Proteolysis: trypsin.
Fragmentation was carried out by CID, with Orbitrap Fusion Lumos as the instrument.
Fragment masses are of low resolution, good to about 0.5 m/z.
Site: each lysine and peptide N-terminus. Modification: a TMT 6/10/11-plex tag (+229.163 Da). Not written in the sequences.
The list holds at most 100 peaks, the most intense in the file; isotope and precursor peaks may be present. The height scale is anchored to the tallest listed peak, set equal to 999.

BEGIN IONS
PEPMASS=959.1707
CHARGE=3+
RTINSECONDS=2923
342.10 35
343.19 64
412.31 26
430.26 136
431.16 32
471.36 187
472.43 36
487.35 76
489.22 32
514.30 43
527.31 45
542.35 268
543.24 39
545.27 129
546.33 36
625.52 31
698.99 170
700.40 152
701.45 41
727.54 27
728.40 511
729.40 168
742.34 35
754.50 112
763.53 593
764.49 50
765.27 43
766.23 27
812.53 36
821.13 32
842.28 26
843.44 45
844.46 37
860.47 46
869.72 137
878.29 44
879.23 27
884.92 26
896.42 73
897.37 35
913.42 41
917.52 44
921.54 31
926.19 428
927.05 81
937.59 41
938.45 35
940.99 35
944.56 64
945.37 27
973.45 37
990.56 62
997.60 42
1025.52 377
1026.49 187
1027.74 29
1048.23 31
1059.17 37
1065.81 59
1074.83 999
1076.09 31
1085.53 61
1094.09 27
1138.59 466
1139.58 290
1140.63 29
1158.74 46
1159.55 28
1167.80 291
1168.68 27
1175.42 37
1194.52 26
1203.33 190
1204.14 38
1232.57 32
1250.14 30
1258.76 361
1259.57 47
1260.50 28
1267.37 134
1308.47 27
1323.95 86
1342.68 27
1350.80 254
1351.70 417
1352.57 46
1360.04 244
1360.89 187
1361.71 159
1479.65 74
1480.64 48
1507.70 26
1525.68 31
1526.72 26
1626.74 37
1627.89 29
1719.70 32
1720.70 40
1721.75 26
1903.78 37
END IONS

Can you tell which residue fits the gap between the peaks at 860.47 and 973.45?
Subtraction gives 112.98, which matches the residue mass of leucine or isoleucine (L/I) (113.08).

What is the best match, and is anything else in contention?
LQAWPAELPDEFFELTVDDVRR
P(correct): 0.99

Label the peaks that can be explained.
1074.83 = y18^2+, 763.53 = y12^2+, 728.40 = b4, 1138.59 = b8, 926.19 = y15^2+, 1025.52 = b7, 1167.80 = y19^2+, 1139.58 = b8 isotope, 542.35 = b3, 1350.80 = b10, 1203.33 = y20^2+, 471.36 = b2, 1026.49 = b7 isotope, 698.99 = y11^2+, 729.40 = b4 isotope, 700.40 = a4, 869.72 = y14^2+, 430.26 = y3, 1267.37 = y21^2+, 545.27 = y4, 754.50 = y12-18^2+, 1479.65 = b11, 896.42 = b6, 343.19 = b1, 990.56 = y16^2+, 1085.53 = y9-17, 1480.64 = b11 isotope, 860.47 = y7, 527.31 = y4-18, 843.44 = y7-17, 514.30 = a3, 543.24 = b3 isotope, 973.45 = y8, 1626.74 = b12, 1059.17 = b16^2+, 546.33 = y4 isotope, 472.43 = b2 isotope, 742.34 = y6-17, 897.37 = b6 isotope, 1232.57 = y10-17, 431.16 = y3 isotope, 1525.68 = y12, 1627.89 = b12 isotope, 1526.72 = y12 isotope, 1507.70 = y12-18, 412.31 = y3-18

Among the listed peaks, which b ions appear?
b1, b2, b3, b4, b6, b7, b8, b10, b11, b12 and b16.